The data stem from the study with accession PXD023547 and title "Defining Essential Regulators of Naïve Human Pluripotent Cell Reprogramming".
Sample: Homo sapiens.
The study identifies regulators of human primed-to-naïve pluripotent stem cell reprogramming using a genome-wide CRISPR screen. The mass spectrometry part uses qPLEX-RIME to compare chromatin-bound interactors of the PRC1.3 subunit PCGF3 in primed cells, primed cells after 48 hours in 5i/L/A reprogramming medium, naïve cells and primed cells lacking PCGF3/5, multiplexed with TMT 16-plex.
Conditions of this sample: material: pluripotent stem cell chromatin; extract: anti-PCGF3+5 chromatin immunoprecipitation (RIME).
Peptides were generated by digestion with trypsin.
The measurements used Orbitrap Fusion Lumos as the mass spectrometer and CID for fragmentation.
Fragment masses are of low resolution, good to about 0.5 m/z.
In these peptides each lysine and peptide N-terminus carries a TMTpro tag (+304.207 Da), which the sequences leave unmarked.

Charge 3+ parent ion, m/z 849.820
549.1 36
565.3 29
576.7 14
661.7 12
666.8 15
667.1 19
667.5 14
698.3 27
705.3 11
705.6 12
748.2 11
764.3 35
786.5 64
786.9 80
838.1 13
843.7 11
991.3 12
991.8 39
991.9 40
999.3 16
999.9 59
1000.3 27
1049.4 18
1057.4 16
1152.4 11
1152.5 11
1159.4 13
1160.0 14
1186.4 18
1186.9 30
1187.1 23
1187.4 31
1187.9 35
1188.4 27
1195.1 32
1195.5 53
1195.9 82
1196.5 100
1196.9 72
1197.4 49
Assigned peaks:
565.3 → y2
698.3 → y7^2+
999.9 → y10^2+
705.6 → y11^3+
549.1 → b2
1152.5 → b5
576.7 → b5^2+
991.9 → b10^2+
1049.4 → b11^2+
Ranked matches:
1. EDGNKPGKEDNK, 0.90
Modified residues: only the fixed ones
Formula: C85[13C]28H187N21[15N]8O35
Monoisotopic mass: 2546.4447 Da
Share of listed intensity explained: 20%
Protein: Immunoglobulin G-binding protein A (spa, P38507)
Protein's organism: Staphylococcus aureus
Observed mass: 2546.438 Da
Order not fixed by the main ion series: G3-K5, P6-D10